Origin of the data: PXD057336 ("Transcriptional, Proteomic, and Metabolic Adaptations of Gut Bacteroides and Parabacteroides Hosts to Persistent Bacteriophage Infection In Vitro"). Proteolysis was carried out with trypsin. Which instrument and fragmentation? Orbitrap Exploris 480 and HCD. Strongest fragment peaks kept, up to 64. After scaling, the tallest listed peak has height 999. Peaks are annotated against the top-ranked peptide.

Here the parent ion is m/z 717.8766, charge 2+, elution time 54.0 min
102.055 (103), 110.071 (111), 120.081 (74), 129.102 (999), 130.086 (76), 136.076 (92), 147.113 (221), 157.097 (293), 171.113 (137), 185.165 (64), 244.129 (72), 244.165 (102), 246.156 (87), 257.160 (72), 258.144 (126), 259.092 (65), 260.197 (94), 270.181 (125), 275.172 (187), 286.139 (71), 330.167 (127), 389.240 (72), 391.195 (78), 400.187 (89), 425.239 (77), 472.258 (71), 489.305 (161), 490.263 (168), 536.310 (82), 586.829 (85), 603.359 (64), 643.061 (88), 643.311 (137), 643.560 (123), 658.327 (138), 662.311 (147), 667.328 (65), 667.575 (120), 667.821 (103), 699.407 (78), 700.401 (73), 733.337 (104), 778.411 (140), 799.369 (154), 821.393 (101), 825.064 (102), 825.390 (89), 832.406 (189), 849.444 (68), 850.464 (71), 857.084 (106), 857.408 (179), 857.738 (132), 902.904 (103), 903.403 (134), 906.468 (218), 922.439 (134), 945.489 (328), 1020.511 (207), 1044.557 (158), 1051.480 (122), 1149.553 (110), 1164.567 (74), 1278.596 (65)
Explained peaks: 147.11 is y1, 389.24 is y3, 733.34 is y6, 832.41 is y7, 945.49 is y8, 1044.56 is y9, 586.83 is y10(2+), 391.20 is b3, 490.26 is b4, 129.10 is y1-H2O, 130.09 is y1-NH3, 258.14 is y2-H2O, 472.26 is b4-H2O, 102.06 is imm E, 120.08 is imm F
Peptide: FDKVIVNDDLEK
ID confidence: confident, 99%
Modified residues: none; Chemical formula: C64H103N15O22; Backbone bonds with an ion: 7 of 11; Species: Bacteroides intestinalis; Precursor neutral mass: 1433.739 Da; Order not fixed by the main ion series: F1-D2, N7-D9, L10-E11
Probable second peptide in the scan: GVEENGANQFEIK, 2+, precursor 717.85. Ions: 157.10 is b2, 260.20 is y2, 286.14 is b3, 536.31 is y4, 778.41 is y6, 849.44 is y7, 906.47 is y8, 1020.51 is y9, 1149.55 is y10, 1278.60 is y11